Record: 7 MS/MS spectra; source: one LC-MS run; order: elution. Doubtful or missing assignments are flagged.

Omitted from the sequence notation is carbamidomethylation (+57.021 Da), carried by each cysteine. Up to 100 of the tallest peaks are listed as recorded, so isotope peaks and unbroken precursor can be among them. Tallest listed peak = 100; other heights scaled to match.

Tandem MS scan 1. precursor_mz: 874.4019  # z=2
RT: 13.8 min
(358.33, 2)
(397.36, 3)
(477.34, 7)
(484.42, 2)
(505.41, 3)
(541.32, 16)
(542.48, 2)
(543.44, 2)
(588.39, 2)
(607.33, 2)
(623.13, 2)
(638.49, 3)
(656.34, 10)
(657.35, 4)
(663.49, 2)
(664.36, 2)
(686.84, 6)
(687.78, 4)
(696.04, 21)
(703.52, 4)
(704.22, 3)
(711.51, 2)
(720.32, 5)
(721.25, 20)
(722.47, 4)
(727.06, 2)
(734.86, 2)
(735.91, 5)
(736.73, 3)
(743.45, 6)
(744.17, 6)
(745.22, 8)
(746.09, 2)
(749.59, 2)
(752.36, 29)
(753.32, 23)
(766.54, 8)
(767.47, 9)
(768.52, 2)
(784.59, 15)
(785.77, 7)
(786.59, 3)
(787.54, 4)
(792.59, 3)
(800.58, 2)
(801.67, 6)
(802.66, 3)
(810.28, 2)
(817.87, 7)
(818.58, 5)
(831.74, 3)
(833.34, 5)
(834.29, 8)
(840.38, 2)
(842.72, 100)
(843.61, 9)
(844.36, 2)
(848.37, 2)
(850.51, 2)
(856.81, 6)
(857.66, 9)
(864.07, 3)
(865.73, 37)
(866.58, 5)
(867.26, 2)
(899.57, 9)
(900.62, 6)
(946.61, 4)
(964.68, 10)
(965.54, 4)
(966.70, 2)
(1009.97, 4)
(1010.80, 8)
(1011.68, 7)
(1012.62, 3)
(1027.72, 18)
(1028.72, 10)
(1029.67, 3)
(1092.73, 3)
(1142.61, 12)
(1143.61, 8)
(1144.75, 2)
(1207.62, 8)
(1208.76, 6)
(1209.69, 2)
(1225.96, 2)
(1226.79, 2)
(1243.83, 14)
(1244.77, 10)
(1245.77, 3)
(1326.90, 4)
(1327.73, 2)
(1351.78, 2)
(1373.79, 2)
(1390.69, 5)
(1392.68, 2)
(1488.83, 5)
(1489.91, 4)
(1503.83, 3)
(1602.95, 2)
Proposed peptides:
- IMIM[Oxidation]TDQDQDGSHIK (99%)
Modified residues: oxidation on M4
Precursor error: -1.4 ppm
Matched intensity: 51%
Peak annotations: 358.33 b3+, 397.36 y3+, 477.34 a4+, 484.42 y4+, 505.41 b4+, 541.32 y5+, 542.48 y5+ isotope, 588.39 b5-H2O+, 638.49 y6-H2O+, 656.34 y6+, 657.35 y6+ isotope, 696.04 y12++, 703.52 b6-H2O+, 721.25 b6+, 745.22 b13++, 752.36 y13++, 766.54 y7-H2O+, 767.47 y7-NH3+, 768.52 y7-NH3+ isotope, 784.59 y7+, 785.77 y7+ isotope, 865.73 prec-H2O++, 899.57 y8+, 900.62 y8+ isotope, 946.61 b8-H2O+, 964.68 b8+, 965.54 b8+ isotope, 1027.72 y9+, 1028.72 y9+ isotope, 1092.73 b9+, 1142.61 y10+, 1143.61 y10+ isotope, 1207.62 b10+, 1208.76 b10+ isotope, 1243.83 y11+, 1244.77 y11+ isotope, 1390.69 y12+, 1488.83 b13+, 1489.91 b13+ isotope, 1503.83 y13+

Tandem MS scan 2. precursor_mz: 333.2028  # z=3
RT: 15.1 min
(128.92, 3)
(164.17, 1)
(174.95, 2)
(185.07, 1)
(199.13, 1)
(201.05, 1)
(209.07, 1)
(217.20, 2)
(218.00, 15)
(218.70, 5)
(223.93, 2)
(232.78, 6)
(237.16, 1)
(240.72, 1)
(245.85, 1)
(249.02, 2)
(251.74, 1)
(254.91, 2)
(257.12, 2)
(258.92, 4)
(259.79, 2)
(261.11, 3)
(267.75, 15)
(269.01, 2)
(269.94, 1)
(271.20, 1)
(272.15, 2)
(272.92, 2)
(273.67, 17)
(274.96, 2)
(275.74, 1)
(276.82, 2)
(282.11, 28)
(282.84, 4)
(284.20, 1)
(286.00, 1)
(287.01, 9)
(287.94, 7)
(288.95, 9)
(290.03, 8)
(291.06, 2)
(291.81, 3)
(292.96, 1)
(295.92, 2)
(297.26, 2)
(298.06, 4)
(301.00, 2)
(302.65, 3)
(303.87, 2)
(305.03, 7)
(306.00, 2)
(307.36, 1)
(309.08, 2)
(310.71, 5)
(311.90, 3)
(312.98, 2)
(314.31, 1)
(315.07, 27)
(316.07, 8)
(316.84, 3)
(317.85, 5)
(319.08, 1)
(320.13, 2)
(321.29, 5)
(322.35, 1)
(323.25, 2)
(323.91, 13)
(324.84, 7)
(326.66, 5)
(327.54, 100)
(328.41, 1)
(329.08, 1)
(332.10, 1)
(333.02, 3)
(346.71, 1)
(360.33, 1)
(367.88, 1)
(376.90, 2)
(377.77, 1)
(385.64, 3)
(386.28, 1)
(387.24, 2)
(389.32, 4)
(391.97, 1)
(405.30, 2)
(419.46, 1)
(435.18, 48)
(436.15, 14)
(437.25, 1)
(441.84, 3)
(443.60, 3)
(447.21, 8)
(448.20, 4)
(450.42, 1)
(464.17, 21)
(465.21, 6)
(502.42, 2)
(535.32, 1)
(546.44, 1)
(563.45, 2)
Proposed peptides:
- KVVHVPYR (85%)
Modified residues: none
Precursor error: -0.3 ppm
Matched intensity: 49%
Protein's organism: Mus musculus
Peak annotations: 218.00 y3++, 267.75 y4++, 273.67 b5-NH3++ or b5-H2O++, 282.11 b5++, 327.54 prec-H2O+++, 435.18 y3+, 436.15 y3+ isotope, 464.17 b4+, 465.21 b4+ isotope

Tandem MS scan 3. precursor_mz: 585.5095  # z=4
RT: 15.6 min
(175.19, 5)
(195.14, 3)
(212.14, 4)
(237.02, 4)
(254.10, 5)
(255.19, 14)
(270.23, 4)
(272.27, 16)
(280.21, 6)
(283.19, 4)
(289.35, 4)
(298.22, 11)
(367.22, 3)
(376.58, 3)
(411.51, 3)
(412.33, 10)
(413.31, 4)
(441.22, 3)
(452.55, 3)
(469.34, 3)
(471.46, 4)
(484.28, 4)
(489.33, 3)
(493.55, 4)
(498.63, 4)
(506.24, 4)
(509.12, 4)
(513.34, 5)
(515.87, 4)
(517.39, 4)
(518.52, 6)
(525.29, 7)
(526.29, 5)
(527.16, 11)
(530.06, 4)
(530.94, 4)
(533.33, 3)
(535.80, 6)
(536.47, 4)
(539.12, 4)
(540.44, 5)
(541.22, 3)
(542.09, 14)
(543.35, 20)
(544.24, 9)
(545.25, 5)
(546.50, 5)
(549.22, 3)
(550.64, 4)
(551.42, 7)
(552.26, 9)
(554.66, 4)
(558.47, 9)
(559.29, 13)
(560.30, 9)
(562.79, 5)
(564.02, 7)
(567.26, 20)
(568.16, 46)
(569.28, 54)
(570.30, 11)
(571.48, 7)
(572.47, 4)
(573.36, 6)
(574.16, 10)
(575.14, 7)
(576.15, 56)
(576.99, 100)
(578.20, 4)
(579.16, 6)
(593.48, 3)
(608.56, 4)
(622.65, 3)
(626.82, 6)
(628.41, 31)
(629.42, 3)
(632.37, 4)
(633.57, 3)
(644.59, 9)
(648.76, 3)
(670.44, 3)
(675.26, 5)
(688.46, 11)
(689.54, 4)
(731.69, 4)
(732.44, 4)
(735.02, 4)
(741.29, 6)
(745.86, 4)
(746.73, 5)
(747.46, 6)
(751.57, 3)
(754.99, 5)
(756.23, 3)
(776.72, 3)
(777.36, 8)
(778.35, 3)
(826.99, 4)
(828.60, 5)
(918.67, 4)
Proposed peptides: unassigned

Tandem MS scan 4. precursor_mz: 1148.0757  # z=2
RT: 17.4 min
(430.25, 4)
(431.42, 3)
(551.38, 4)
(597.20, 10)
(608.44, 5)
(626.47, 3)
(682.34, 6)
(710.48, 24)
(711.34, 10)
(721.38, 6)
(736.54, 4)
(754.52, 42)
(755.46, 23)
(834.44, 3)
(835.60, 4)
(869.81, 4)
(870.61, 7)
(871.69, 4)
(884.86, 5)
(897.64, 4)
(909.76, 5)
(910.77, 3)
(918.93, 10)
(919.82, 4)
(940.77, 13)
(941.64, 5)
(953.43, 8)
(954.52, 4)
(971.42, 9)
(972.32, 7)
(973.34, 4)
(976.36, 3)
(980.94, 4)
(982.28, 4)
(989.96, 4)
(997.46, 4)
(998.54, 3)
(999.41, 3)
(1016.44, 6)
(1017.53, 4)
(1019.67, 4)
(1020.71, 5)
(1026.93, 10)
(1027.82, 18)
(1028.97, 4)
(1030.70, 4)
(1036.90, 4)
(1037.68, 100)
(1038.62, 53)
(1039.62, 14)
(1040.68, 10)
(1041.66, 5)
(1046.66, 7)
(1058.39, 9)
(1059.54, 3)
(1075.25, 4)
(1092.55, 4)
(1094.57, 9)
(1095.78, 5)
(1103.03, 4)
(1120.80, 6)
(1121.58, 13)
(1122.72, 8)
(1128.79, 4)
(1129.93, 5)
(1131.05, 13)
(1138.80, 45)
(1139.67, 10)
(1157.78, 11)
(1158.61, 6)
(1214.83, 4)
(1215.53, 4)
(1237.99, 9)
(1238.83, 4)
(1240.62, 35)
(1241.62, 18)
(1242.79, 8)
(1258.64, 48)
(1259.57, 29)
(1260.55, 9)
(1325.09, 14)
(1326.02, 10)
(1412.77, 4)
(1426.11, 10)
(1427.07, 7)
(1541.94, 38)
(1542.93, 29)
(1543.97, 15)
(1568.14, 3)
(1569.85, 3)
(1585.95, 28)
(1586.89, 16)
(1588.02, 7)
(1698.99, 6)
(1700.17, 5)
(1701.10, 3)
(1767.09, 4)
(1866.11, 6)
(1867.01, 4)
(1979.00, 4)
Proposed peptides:
- IEGCHICTSVTPGEPQVLLGK (99%)
Modified residues: only the fixed ones
Precursor error: -1.3 ppm
Matched intensity: 72%
Protein's organism: Mus musculus
Peak annotations: 430.25 y4+, 597.20 b5+, 682.34 a6+, 710.48 b6+, 711.34 b6+ isotope, 736.54 y7-H2O+, 754.52 y7+, 755.46 y7+ isotope, 870.61 b7+, 871.69 b7+ isotope, 918.93 y17++, 940.77 y9+, 941.64 y9+ isotope, 953.43 b8-H2O+, 954.52 b8-H2O+ isotope, 971.42 b8+, 972.32 b8+ isotope, 1019.67 y10-H2O+, 1020.71 y10-NH3+, 1030.70 a9+, 1037.68 y10+, 1038.62 y10+ isotope, 1058.39 b9+, 1059.54 b9+ isotope, 1120.80 y11-H2O+, 1138.80 y11+, 1157.78 b10+, 1158.61 b10+ isotope, 1237.99 y12+, 1238.83 y12+ isotope, 1240.62 b11-H2O+, 1241.62 b11-H2O+ isotope, 1258.64 b11+, 1259.57 b11+ isotope, 1325.09 y13+, 1326.02 y13+ isotope, 1412.77 b13+, 1426.11 y14+, 1427.07 y14+ isotope, 1541.94 b14+, 1542.93 b14+ isotope, 1585.95 y15+, 1586.89 y15+ isotope, 1698.99 y16+, 1700.17 y16+ isotope, 1767.09 b16+, 1866.11 b17+, 1867.01 b17+ isotope, 1979.00 b18+

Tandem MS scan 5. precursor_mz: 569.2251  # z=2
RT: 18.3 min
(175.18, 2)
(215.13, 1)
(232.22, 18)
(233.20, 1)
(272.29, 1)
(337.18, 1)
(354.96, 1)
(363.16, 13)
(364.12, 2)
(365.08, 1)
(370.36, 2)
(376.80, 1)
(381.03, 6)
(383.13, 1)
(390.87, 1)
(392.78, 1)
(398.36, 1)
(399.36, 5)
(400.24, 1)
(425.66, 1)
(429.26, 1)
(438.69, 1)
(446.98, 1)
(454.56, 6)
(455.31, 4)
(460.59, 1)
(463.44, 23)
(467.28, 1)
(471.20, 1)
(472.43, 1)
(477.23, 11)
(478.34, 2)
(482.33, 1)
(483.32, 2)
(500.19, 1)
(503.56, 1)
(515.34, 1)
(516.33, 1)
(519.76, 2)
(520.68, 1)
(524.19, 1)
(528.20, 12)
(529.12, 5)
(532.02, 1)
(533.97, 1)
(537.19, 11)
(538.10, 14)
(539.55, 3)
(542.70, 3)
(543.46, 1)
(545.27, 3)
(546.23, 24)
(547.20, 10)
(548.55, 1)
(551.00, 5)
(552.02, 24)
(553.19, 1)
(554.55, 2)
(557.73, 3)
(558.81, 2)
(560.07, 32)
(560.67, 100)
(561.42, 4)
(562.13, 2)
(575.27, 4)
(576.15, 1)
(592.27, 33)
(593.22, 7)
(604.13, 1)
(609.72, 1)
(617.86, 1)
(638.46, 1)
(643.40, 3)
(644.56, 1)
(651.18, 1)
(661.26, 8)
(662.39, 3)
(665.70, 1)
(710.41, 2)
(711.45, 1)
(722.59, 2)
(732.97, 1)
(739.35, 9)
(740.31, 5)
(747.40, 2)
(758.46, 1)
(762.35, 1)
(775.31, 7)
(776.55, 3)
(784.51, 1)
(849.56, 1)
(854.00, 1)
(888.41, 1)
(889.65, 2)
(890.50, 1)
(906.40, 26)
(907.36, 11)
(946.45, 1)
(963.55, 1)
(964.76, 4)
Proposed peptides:
- [Gln->pyro-Glu]-QTWM[Oxidation]DNMGR (99%)
Modified residues: cyclisation to pyroglutamate on the N-terminus and oxidation on M4
Precursor error: -2.0 ppm
Matched intensity: 60%
Protein's organism: Mus musculus
Peak annotations: 232.22 y2+, 363.16 y3+, 364.12 y3+ isotope, 463.44 y7++, 477.23 y4+, 478.34 y4+ isotope, 528.20 b4-H2O+, 546.23 b4+, 547.20 b4+ isotope, 560.67 prec-H2O++, 575.27 y5-NH3+, 576.15 y5-NH3+ isotope, 592.27 y5+, 593.22 y5+ isotope, 661.26 b5+, 662.39 b5+ isotope, 739.35 y6+, 740.31 y6+ isotope, 747.40 a6+, 775.31 b6+, 906.40 b7+

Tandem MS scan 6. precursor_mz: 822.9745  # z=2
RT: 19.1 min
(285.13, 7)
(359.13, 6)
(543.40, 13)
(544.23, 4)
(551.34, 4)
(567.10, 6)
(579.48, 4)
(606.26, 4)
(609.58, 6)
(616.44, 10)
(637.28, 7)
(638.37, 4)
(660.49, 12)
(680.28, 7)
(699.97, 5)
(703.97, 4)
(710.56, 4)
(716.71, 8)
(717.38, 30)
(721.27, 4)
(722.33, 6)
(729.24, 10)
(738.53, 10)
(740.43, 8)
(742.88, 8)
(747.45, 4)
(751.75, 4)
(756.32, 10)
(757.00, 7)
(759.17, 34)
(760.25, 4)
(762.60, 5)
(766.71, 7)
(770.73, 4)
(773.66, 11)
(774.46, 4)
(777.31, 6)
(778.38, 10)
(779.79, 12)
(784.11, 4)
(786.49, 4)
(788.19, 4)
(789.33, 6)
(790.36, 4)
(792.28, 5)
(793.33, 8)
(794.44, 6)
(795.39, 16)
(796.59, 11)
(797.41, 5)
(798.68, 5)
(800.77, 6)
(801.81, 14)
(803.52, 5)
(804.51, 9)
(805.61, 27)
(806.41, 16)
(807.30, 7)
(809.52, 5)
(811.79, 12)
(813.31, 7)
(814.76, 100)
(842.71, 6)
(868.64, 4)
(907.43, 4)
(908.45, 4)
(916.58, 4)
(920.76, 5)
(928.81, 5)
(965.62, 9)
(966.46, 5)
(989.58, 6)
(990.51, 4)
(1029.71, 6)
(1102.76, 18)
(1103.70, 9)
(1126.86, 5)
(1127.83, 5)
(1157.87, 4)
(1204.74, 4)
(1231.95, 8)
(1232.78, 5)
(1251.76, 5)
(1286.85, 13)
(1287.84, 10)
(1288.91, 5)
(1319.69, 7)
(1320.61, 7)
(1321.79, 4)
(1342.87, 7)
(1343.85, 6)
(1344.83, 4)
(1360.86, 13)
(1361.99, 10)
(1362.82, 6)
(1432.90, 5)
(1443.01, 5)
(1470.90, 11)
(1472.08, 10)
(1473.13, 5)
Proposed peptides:
- KREELFLLQEALR (99%)
Modified residues: none
Precursor error: -0.9 ppm
Matched intensity: 23%
Protein's organism: Mus musculus
Peak annotations: 543.40 b4+, 544.23 b4+ isotope, 616.44 y5+, 759.17 y12++, 786.49 b6-NH3+, 803.52 b6+, 916.58 b7+, 989.58 y8+, 990.51 y8+ isotope, 1029.71 b8+, 1102.76 y9+, 1103.70 y9+ isotope, 1157.87 b9+, 1286.85 b10+, 1287.84 b10+ isotope, 1342.87 y11-H2O+, 1360.86 y11+, 1361.99 y11+ isotope, 1470.90 b12+, 1472.08 b12+ isotope

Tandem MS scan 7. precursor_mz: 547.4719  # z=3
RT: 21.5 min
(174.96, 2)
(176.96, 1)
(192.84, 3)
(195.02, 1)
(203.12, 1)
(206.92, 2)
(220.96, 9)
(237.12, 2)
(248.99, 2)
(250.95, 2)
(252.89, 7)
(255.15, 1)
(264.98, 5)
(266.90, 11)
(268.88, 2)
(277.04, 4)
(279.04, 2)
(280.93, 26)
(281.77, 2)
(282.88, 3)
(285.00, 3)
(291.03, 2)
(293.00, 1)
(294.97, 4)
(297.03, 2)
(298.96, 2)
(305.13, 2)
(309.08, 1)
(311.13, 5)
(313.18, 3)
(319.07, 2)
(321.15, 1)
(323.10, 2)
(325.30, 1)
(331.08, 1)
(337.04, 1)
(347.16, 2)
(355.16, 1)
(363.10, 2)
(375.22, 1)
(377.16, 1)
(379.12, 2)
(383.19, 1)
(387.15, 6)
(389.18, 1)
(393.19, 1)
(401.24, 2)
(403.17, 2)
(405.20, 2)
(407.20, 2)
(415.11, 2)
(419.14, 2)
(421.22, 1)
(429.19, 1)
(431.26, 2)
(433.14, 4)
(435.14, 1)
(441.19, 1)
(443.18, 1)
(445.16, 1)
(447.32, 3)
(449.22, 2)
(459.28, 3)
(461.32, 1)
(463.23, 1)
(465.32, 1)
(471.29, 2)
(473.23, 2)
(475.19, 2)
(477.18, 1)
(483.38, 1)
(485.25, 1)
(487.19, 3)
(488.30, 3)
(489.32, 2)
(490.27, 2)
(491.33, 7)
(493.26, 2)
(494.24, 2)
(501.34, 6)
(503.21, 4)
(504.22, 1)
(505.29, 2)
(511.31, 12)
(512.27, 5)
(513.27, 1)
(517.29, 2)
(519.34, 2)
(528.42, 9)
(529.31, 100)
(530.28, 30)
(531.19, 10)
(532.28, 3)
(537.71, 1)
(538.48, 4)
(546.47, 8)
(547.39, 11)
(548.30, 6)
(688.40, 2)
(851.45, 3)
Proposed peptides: unassigned

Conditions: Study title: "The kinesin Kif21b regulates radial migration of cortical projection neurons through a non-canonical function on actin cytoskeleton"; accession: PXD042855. Sample organism: Mus musculus. Conditions of this sample: material: brain cortex; time: embryonic day 18. The peptides come from proteins digested with trypsin. Acquisition details: instrument Orbitrap Exploris 480, fragmentation CID. Expect fragment mass errors of up to 0.5 m/z.